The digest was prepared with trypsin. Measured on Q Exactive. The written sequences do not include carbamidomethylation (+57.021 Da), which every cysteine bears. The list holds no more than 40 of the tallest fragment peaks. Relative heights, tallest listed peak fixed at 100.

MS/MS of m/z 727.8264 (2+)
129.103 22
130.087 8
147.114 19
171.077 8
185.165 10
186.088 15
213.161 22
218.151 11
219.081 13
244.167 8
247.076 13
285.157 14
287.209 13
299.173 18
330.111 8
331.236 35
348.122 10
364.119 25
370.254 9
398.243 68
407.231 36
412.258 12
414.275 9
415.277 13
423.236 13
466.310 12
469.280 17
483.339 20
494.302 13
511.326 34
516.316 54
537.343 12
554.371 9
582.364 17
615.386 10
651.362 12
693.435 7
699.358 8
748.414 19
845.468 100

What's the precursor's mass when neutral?
The expression (m/z − 1.00728) × 2 evaluates to 1453.638 Da.

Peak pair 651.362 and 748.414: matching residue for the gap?
Between the peaks lies a gap of 97.052, matching proline (P), for which the residue mass is 97.053.

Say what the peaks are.
147.114 = y1+ +K; 651.362 = y6+; 748.414 = y7+ +P; 845.468 = y8+ +P; 423.236 = y8++; 247.076 = b2+ +DM; 348.122 = b3+ +T; 129.103 = y1-H2O+; 130.087 = y1-NH3+; 330.111 = b3-H2O+; 219.081 = a2+; 364.119 = internal TM[+15.9949]D

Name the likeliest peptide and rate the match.
1. DMTM[+15.9949]DPPGPHNVK - very strong, 99%

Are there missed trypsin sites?
It has none.